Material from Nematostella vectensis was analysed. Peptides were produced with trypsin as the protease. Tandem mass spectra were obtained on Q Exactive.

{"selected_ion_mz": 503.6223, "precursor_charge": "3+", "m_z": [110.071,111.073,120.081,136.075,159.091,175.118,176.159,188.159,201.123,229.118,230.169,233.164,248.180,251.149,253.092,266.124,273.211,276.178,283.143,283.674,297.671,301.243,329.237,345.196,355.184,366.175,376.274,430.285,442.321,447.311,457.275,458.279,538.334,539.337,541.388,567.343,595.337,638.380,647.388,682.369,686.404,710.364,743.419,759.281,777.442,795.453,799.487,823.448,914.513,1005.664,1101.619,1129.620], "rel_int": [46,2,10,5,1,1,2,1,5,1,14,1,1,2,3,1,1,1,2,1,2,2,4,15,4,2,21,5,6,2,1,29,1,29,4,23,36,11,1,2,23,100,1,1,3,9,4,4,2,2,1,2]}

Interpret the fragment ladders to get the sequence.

The precursor has m/z 503.6223 and charge 3+, which gives a neutral mass of 1507.845 Da.

Stepping through the y ions from the C-terminus, beginning from water plus a proton (19.018):
y1 376.274: +357.256 = K(+229.16)
y2 539.337: +163.063 = Y
y3 686.404: +147.067 = F
y4 799.487: +113.083 = L/I
y5 914.513: +115.026 = D
Beyond the last y ion, up to the whole peptide (MH+): 594.34 = a stretch of undetermined residues

b ladder, starting at 1.007 for a proton, read from the N-terminus:
b1 345.196: +344.189 = D with the terminal +229.16
b2 458.279: +113.083 = L/I
b3 595.337: +137.058 = H
b4 710.364: +115.027 = D
b5 823.448: +113.084 = L/I
Delta mass, final b ion to full peptide (MH+ minus water): 667.39 = a stretch of undetermined residues

The matching peptide is (+229.16)-DLHDIFYK(+229.16); 1507.844 Da is its calculated mass. The masses do not tell L from I, so that choice is not read from the ladders.

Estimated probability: 0.99
Ions assigned: y1 = 376.274, y2 = 539.337, y3 = 686.404, y4 = 799.487, y5 = 914.513, b1 = 345.196, b2 = 458.279, b3 = 595.337, b4 = 710.364, b5 = 823.448, a2 = 430.285, a3 = 567.343, a4 = 682.369, a5 = 795.453, int. DI-CO = 201.123, int. DI = 229.118, int. LH = 251.149, int. HD = 253.092, int. LHD = 366.175, imm H = 110.071, imm F = 120.081, imm Y = 136.075, cleaved tag = 230.169, imm H 13C = 111.073